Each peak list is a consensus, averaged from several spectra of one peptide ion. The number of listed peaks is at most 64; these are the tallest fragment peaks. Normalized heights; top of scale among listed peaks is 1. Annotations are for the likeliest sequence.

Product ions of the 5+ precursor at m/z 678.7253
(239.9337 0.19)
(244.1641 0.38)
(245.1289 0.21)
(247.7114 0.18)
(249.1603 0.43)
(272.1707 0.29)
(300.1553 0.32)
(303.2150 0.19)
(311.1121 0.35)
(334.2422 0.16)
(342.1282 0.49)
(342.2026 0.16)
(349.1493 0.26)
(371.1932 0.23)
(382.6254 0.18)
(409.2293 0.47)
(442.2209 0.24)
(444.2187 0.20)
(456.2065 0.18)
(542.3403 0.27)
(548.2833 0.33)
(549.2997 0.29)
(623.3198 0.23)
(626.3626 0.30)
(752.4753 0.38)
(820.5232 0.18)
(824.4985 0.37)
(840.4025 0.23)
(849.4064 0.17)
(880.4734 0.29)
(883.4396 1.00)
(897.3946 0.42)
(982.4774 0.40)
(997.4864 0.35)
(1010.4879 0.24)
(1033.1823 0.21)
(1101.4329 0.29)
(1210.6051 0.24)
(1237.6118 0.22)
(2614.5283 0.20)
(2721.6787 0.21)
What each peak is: y(2) +PR (272.17) | y(3) +H (409.23) | y(5) +VD (623.32) | y(7) +PY (883.44) | y(7)++ (442.22) | y(8) +N (997.49) | y(10) +NV (1210.61) | b(8) (982.48) | b(9)++ +L (548.28) | b(11) +AA (1237.61) | y(15)-H2O++ (897.39) | int(PTT) (300.16) | int(PDE) (342.13) | int(YAN) (349.15)
Top candidate: ERPPTTWNLAAPDEYGFYANVNPYVDHPR, fairly confident
Calculated monoisotopic mass: 3388.5901 Da
Intensity explained: 44%
Bond coverage: 9 of 28
From protein: Protein-methionine-sulfoxide reductase catalytic subunit MsrP (msrP, P76342)
Organism: Escherichia coli

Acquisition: Source organism: Escherichia coli. Acquired with HCD fragmentation.